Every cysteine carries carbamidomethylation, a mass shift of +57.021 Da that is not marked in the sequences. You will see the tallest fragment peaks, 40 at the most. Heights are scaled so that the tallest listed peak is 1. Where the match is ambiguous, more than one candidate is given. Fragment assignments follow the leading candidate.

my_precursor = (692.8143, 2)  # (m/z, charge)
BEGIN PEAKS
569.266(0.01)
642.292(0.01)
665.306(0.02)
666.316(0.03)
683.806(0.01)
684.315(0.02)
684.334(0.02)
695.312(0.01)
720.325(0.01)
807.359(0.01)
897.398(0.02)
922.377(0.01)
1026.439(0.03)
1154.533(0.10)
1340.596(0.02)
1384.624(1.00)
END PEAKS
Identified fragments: y(7) (665.306); y(9) +TM (897.398); y(10) +E (1026.439); y(11) +K (1154.533); y(12) 2+ +E (642.292); b(6) (720.325); b(7) +S (807.359); b(8) +D (922.377); y(11)-NH3 2+ (569.266); prec-H2O 2+ (683.806); prec-NH3 2+ (684.315); prec (1384.624)
Proposed peptide: TEKETMSDASASK (99%)
Modifications: none
Precursor error: -3.4 ppm
Explained intensity: 95%
Cleavages seen: 7 of 12
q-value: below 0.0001
From protein: Sec-independent protein translocase protein TatA (tatA, B2UMD4)
Position in protein: 59-71
Organism: Akkermansia muciniphila
Measured neutral mass: 1383.614 Da
Order not shown by the fragments: T5-M6, A9-K13

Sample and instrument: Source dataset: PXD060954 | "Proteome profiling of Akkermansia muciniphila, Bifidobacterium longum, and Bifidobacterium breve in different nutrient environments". The biological source of the sample is Akkermansia muciniphila ATCC BAA-835. The protease here was trypsin. Tandem mass spectra were obtained on timsTOF Pro.